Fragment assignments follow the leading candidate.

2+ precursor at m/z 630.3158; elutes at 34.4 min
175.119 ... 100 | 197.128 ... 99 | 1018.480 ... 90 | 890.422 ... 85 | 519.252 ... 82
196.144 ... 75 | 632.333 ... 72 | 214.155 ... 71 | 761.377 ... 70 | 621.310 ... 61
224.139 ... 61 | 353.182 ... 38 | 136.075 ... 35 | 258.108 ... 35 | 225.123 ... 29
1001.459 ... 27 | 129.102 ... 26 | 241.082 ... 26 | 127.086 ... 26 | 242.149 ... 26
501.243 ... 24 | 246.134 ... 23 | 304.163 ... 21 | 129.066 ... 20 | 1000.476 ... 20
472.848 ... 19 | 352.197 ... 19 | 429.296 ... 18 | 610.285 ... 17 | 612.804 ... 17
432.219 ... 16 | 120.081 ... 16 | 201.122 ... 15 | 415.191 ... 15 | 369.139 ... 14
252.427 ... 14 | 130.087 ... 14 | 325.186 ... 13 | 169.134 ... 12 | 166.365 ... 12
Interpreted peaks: {"y1": 175.119, "y2": 304.163, "y3": 432.219, "y4": 519.252, "y5": 632.333, "y6": 761.377, "y7": 890.422, "y8": 1018.480, "b2": 242.149, "y3-NH3": 415.191, "y4-H2O": 501.243, "y8-H2O": 1000.476, "y8-NH3": 1001.459, "b2-H2O": 224.139, "b2-NH3": 225.123, "b3-H2O": 352.197, "b3-NH3": 353.182, "b5-H2O": 610.285, "a2": 214.155, "precursor-H2O++": 621.310, "internal LS": 201.122, "internal QE": 258.108}
Call: QLQEELSQER
How sure: secure
Modified residues: none | Chemical formula: C51H86N16O21 | Calculated mass: 1258.6153 Da | Precursor error: +1.4 ppm | Share of listed intensity explained: 67% | Backbone bonds with an ion: 8 of 9 | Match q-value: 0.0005 | Protein match: Kinesin-like protein (PTSG_09709, F2UNT8) | Residues: 312-321 | Observed mass: 1258.617 Da

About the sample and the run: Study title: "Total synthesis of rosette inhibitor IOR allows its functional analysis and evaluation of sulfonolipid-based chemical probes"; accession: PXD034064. Proteins were proteolysed with trypsin.